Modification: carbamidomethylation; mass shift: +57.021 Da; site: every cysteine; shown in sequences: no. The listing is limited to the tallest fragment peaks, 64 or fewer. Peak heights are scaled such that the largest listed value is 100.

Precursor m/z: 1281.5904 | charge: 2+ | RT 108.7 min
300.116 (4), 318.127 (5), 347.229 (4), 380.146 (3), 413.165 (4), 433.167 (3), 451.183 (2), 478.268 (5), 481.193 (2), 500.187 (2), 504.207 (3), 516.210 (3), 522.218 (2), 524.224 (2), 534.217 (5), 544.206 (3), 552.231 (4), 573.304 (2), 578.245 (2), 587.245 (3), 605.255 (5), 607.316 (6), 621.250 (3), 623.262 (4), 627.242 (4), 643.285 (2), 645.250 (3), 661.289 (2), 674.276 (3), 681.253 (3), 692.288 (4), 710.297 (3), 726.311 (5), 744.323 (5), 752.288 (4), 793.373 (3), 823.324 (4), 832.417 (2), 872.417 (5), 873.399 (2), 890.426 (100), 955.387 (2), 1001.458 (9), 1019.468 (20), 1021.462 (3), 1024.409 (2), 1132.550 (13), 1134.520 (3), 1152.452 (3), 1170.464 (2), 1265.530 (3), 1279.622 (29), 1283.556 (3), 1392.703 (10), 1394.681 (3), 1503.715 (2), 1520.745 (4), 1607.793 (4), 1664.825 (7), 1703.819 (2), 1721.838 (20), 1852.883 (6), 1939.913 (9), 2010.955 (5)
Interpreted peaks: b3-H2O (300.116); b3 (318.127); y3 (347.229); internal SEY (380.146); internal EPGE (413.165); internal SEYA (451.183); y4 (478.268); b4 (481.193); b5-H2O (534.217); internal PGEEM (544.206); b5 (552.231); b6-H2O (605.255); y5 (607.316); b6 (623.262); internal PGEEMT (645.250); b7-H2O (692.288); b7 (710.297); y7 (793.373); b8-H2O (823.324); y8-H2O (872.417); y8-NH3 (873.399); y8 (890.426); b10 (955.387); y9-H2O (1001.458); y9 (1019.468); b11-H2O (1024.409); y10 (1132.550); b12-H2O (1152.452); b12 (1170.464); b13-H2O (1265.530); y11 (1279.622); b13 (1283.556); y12 (1392.703); y13-NH3 (1503.715); y13 (1520.745); y14 (1607.793); y15 (1664.825); y16-H2O (1703.819); y16 (1721.838); y17 (1852.883); y18 (1939.913); y19 (2010.955)
Assignment: TSEYAASMGGSQIFLEPGEEMTVK
ID confidence: high
Other contenders: none
PTMs: none; Chemical formula: C110H172N26O40S2; Backbone bonds with an ion: 18 of 23; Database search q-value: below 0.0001; From protein: serine-type D-Ala-D-Ala carboxypeptidase (BATR1942_10020, A0ABM5LYH5); Species: Bacillus atrophaeus; Measured neutral mass: 2561.166 Da; Order not shown by the fragments: T1-E3, G18-E19, T22-K24

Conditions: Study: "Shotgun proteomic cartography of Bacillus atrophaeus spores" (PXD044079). The sample analysed here came from Bacillus atrophaeus ATCC 9372. Conditions of this sample: strain: ATCC 9372; material: spores; extract: SDS-PAGE single band, trypsin digest. Digestion protease: trypsin. Spectrometer: Q Exactive HF.